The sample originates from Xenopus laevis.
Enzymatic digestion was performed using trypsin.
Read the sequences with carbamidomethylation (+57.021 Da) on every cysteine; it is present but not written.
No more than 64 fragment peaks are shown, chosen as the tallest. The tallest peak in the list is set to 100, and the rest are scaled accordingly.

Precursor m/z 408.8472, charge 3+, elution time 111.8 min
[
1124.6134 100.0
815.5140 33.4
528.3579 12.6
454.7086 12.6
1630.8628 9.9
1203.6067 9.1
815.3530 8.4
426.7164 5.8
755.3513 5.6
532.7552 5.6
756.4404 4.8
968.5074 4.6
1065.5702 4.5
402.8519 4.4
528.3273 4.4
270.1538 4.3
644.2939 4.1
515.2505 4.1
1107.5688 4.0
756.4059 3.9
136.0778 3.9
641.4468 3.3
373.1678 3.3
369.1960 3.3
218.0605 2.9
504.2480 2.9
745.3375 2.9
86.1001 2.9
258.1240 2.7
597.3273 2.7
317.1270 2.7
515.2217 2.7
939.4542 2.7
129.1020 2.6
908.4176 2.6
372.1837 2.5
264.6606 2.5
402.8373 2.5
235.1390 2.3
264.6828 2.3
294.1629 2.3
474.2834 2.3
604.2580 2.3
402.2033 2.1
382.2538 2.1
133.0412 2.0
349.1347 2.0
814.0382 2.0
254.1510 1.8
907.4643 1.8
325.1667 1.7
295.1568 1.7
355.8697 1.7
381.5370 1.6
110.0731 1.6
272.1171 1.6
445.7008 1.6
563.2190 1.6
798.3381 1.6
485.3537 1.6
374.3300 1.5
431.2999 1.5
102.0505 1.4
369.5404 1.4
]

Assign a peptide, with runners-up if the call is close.
* CGVYTEHCAK (99%)

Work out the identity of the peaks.
imm(H) at 110.0731, y1-18 at 129.1020, a1 at 133.0412, imm(Y) at 136.0778, b2 at 218.0605, y4^2 at 258.1240, b3 at 317.1270, y6^2 at 373.1678, parent-18^3 at 402.8373, y7-18^2 at 445.7008, y7^2 at 454.7086, y8^2 at 504.2480, y4 at 515.2505, y9^2 at 532.7552, b5-18 at 563.2190, y5 at 644.2939, y6 at 745.3375, y7 at 908.4176

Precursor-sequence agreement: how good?
From the calculated m/z, 408.8427, an error of +11.0 ppm follows.